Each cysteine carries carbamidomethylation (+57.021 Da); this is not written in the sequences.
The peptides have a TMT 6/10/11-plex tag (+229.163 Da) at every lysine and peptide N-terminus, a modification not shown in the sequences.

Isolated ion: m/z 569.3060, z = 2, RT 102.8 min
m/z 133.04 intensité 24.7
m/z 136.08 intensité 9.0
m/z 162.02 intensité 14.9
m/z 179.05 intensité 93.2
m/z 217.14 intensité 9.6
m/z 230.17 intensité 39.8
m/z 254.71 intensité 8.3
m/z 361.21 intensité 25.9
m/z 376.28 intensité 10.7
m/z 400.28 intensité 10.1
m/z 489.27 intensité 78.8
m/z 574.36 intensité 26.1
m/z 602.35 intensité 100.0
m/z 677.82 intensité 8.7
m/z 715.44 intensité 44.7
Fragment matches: 133.04 C(cam) immonium; 179.05 y1; 230.17 whole tag; 361.21 b1; 489.27 b2; 574.36 a3; 602.35 b3; 715.44 b4
Leading candidate: MQLIMLC
Confidence: firm, 98%
Theoretical neutral mass: 1136.5959 Da
Mass error: +1.4 ppm
Intensity explained: 86%
Cleavages seen: 5 of 6
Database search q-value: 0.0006
Taxon: Mus musculus
Termini: one end was not made by the enzyme
Order not fixed by the main ion series: M5-L6

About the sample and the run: The origin of the sample is Mus musculus. Experimental condition: material: liver. Digestion protease: trypsin. Spectra from Q Exactive HF.